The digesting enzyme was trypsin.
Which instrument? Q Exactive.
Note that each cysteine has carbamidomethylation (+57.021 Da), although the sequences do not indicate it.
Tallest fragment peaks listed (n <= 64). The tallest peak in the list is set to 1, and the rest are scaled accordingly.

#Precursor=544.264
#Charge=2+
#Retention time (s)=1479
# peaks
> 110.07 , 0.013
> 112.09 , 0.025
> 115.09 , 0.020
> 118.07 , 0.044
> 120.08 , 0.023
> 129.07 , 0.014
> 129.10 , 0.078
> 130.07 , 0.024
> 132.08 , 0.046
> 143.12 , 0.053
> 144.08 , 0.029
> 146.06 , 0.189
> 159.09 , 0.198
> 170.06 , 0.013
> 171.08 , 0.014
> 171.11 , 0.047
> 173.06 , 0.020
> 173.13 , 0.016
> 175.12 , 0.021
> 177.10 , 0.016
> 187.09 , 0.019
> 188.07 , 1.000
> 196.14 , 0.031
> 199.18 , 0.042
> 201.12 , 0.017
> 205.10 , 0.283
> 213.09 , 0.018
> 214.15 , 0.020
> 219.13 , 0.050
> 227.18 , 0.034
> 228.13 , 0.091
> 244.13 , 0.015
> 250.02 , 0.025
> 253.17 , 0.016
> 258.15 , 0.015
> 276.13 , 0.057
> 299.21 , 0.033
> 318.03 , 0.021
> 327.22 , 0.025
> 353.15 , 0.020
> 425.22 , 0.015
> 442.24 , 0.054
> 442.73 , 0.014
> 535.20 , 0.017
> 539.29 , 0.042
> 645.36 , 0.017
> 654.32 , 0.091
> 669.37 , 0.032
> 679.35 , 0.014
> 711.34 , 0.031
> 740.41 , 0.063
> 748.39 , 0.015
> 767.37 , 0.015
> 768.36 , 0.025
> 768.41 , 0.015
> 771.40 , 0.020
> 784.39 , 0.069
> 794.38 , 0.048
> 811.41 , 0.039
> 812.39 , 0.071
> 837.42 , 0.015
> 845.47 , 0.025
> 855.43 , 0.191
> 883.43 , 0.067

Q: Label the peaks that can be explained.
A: y1 = 205.10, y2 = 276.13, b2 = 173.06, b4 = 442.24, b5 = 539.29, b6 = 654.32, b7 = 711.34, b8 = 812.39, b9 = 883.43, y1-H2O = 187.09, b4-NH3 = 425.22, b8-H2O = 794.38, a3 = 258.15, a8 = 784.39, a9 = 855.43, internal GLR = 327.22, Imm-R-NH3 = 112.09, Imm-W = 159.09

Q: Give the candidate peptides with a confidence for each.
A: DGLRPDGTAW
Match confidence: very strong

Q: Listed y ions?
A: y1 and y2.

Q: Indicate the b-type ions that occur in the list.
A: b2, b4, b5, b6, b7, b8 and b9.

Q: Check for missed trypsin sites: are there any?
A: Missed cleavages: none.